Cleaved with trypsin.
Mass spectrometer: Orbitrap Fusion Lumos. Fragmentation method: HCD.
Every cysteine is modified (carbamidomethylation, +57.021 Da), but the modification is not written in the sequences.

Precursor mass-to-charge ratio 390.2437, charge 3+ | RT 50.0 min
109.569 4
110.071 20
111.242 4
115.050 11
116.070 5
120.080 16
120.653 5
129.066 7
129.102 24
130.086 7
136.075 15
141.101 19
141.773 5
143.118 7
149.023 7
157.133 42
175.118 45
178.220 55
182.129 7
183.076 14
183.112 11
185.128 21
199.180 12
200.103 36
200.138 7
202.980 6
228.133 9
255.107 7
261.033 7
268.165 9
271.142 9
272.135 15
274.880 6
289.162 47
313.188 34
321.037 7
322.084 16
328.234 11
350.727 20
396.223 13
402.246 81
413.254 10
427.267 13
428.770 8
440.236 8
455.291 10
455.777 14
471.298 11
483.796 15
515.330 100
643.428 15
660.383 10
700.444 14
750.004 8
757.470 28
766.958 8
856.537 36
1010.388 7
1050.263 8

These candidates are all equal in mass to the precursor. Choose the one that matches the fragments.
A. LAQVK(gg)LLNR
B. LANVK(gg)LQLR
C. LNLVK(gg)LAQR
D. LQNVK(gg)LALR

Choose A, LAQVK(gg)LLNR.

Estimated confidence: very strong
Assigned peaks: y1 175.118, y2 289.162, y3 402.246, y4 515.330, y5 757.470, y6 856.537, y6++ 428.770, b2 185.128, b3 313.188, y2-NH3 272.135, a2 157.133, internal AQ 200.103, internal QV-CO 200.138, internal QV 228.133